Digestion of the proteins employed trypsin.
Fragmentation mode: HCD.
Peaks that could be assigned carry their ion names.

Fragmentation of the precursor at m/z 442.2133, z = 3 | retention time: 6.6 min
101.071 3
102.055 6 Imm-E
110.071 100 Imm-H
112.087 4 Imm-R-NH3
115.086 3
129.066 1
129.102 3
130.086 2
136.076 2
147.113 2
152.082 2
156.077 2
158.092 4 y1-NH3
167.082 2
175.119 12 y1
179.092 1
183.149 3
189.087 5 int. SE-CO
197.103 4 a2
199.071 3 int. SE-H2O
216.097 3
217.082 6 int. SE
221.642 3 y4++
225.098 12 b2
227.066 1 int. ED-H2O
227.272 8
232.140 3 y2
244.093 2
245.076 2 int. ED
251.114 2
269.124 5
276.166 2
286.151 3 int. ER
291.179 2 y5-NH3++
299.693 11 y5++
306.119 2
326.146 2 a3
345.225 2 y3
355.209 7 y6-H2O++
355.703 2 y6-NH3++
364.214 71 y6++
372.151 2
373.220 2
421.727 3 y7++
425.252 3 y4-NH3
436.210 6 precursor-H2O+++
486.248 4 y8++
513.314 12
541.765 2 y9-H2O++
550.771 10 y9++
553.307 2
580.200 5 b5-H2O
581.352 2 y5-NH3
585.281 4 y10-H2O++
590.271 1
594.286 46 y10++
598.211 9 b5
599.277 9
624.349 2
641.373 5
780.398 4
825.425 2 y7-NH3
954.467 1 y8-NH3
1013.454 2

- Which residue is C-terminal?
  R, that is, arginine.

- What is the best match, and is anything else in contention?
  HSEEDERPIGR, 0.99

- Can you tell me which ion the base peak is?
  The peak at m/z 110.071 belongs to Imm-H, i.e. the immonium ion of histidine.